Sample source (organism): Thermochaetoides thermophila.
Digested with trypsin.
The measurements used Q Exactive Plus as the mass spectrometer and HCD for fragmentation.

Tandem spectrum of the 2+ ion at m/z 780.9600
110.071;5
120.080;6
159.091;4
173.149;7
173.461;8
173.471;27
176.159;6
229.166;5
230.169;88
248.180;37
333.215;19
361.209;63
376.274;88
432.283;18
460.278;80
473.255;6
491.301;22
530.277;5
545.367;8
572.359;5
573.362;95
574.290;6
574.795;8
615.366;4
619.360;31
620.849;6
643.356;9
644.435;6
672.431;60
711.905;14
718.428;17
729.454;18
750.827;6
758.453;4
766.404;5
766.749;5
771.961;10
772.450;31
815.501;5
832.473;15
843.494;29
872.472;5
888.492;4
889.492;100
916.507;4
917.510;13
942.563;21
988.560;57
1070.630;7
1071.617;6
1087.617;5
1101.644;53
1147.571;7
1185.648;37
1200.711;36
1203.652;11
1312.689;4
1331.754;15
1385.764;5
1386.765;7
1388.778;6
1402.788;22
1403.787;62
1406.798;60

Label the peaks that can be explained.
376.274 = y1 +K[+229.1629]; 491.301 = y2 +D; 619.360 = y3 +Q; 718.428 = y4 +V; 832.473 = y5 +N; 889.492 = y6 +G; 988.560 = y7 +V; 1101.644 = y8 +L; 1200.711 = y9 +V; 361.209 = b1 +[+229.1629]-M; 460.278 = b2 +V; 573.362 = b3 +L; 672.431 = b4 +V; 729.454 = b5 +G; 843.494 = b6 +N; 942.563 = b7 +V; 1070.630 = b8 +Q; 1185.648 = b9 +D; 872.472 = y6-NH3; 333.215 = a1; 432.283 = a2; 545.367 = a3; 644.435 = a4; 815.501 = a6; 771.961 = p-H2O²⁺; 772.450 = p-NH3²⁺; 230.169 = cleaved tag

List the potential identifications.
[+229.1629]-MVLVGNVQDK[+229.1629]
Confidence in the match: 0.99